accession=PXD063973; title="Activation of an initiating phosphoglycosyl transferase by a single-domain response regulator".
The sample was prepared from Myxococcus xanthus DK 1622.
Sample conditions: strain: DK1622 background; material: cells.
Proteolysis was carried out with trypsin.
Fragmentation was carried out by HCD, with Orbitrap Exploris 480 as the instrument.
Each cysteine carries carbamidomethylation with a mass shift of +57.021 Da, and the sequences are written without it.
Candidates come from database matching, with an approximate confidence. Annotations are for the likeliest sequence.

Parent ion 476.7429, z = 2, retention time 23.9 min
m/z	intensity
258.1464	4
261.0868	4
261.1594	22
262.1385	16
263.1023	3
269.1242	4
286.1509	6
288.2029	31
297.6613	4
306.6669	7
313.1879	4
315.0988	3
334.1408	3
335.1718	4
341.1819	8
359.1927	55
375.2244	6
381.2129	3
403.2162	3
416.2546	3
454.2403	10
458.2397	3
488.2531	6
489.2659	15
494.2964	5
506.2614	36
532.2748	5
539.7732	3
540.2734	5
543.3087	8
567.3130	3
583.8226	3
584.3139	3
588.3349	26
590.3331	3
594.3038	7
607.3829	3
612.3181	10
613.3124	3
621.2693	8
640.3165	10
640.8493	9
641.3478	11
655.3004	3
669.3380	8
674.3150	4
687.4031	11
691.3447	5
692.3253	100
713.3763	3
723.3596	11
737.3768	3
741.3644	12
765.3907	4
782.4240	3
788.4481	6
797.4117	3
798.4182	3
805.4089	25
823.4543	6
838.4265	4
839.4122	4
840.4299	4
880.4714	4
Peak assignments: 262.14 is y2 +DK, 359.19 is y3 +P, 506.26 is y4 +F, 692.33 is y6 +AD, 805.41 is y7 +L, 261.16 is b2 +FL, 691.34 is b6, 341.18 is y3-H2O, 488.25 is y4-H2O, 674.32 is y6-H2O, 263.10 is int. DF, 334.14 is int. ADF
Plausible peptides:
1. FLADFPDK: 99%
Theoretical neutral mass: 951.4702 Da
Protein: Fused isobutyryl-CoA mutase (icmF, Q1DA41)
Position in protein: 227-234
Taxon: Myxococcus xanthus